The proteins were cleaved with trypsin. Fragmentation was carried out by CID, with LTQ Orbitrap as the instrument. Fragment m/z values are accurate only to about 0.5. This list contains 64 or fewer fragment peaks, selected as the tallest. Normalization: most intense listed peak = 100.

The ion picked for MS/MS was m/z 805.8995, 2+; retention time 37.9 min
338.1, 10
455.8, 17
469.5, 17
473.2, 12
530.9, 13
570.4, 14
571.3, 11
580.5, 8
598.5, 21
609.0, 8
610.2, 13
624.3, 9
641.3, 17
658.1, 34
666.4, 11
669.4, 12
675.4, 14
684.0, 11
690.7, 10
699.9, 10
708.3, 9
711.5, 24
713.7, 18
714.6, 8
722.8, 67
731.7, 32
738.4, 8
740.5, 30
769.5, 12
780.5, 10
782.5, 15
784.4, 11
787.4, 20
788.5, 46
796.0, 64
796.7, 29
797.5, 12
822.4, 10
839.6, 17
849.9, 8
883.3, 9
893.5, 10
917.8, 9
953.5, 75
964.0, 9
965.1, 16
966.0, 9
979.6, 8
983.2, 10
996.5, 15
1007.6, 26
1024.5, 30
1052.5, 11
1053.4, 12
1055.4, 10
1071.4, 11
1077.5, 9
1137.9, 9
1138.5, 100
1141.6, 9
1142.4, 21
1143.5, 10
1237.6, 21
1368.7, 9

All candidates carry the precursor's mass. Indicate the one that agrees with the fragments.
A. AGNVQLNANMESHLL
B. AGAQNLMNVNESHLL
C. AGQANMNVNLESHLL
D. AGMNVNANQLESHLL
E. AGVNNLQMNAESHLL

The peptide is AGMNVNANQLESHLL (D).

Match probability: 0.99
Fragment matches: 469.5 is y4, 598.5 is y5, 711.5 is y6, 839.6 is y7, 953.5 is y8, 1024.5 is y9, 1138.5 is y10, 1237.6 is y11, 473.2 is b5, 658.1 is b7, 1142.4 is b11, 822.4 is y7-NH3, 1007.6 is y9-NH3, 641.3 is b7-NH3, 883.3 is b9-NH3, 996.5 is b10-NH3, 1143.5 is b11 isotope